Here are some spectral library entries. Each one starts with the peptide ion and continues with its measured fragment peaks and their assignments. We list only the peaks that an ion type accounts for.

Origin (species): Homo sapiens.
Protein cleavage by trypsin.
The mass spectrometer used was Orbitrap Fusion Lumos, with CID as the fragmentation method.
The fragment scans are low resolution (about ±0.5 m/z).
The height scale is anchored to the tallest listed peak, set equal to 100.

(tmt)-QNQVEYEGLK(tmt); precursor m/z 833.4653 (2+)
* mz:330.28 int:6 <a1>
* mz:358.18 int:18 <b1>
* mz:376.28 int:51 <y1>
* mz:472.31 int:16 <b2>
* mz:473.16 int:5 <b2 M+1>
* mz:489.41 int:16 <y2>
* mz:546.44 int:100 <y3>
* mz:572.36 int:13 <a3>
* mz:600.35 int:54 <b3>
* mz:671.47 int:15 <a4>
* mz:675.51 int:34 <y4>
* mz:699.46 int:57 <b4>
* mz:700.36 int:5 <b4 M+1>
* mz:800.55 int:27 <a5>
* mz:810.59 int:6 <b5-H2O>
* mz:824.84 int:95 <precursor-H2O^2>
* mz:828.50 int:6 <b5>
* mz:838.59 int:35 <y5>
* mz:949.64 int:10 <y6-H2O>
* mz:963.63 int:7 <a6>
* mz:967.62 int:56 <y6>
* mz:991.51 int:29 <b6>
* mz:1066.64 int:35 <y7>
* mz:1092.57 int:8 <a7>
* mz:1103.60 int:6 <b7-NH3>
* mz:1120.56 int:85 <b7>
* mz:1177.71 int:26 <b8 or y8-NH3>
* mz:1194.70 int:18 <y8>
* mz:1262.73 int:7 <a9>
* mz:1273.71 int:5 <b9-NH3>
* mz:1290.73 int:49 <b9>
* mz:1308.78 int:66 <y9>
Confidence in the match: 99%